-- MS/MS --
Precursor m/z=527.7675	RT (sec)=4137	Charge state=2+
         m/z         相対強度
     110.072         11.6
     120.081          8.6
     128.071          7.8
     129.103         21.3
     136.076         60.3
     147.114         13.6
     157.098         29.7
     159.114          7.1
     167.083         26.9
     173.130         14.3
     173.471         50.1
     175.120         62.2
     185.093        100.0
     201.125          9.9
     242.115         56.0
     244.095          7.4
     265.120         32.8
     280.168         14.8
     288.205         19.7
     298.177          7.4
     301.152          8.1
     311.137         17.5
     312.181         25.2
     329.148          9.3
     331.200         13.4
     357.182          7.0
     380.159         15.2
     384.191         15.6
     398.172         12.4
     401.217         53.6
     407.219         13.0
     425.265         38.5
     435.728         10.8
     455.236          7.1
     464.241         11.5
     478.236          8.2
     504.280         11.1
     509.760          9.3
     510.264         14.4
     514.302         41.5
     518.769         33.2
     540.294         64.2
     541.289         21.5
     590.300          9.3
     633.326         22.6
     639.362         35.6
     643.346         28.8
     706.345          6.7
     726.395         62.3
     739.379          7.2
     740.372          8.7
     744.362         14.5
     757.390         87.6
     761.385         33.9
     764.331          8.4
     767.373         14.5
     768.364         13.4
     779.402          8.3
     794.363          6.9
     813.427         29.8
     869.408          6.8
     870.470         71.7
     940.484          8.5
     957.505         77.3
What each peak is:
m/z 175.120: y1
m/z 312.181: y2
m/z 425.265: y3
m/z 540.294: y4
m/z 639.362: y5
m/z 726.395: y6
m/z 813.427: y7
m/z 407.219: y7^2+
m/z 435.728: y8^2+
m/z 464.241: y9^2+
m/z 128.071: b1
m/z 185.093: b2
m/z 242.115: b3
m/z 329.148: b4
m/z 455.236: y9-18^2+
m/z 167.083: b2-18
m/z 311.137: b4-18
m/z 398.172: b5-18
m/z 157.098: a2
m/z 301.152: a4
m/z 518.769: precursor-18^2+
m/z 110.072: imm H
Peptide call: (fo)-VGGSSVDLHR (fairly high)
Modified residues: formylation on the N-terminus
Monoisotopic mass: 1053.5203 Da
Mass error: +0.1 ppm
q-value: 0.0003
Protein's organism: Homo sapiens
Precursor neutral mass: 1053.520 Da
Order taken from the database: none

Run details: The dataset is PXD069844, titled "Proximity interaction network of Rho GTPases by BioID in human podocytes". Sampled organism(s): Homo sapiens. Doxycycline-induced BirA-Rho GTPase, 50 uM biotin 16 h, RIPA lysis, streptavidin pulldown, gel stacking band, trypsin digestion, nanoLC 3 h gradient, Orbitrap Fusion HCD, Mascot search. Sample details: material: immortalized podocytes, streptavidin pulldown; treatment: BioID bait Rac1; genotype: wild type. Digestion protease: trypsin. MS/MS acquired on Orbitrap Fusion.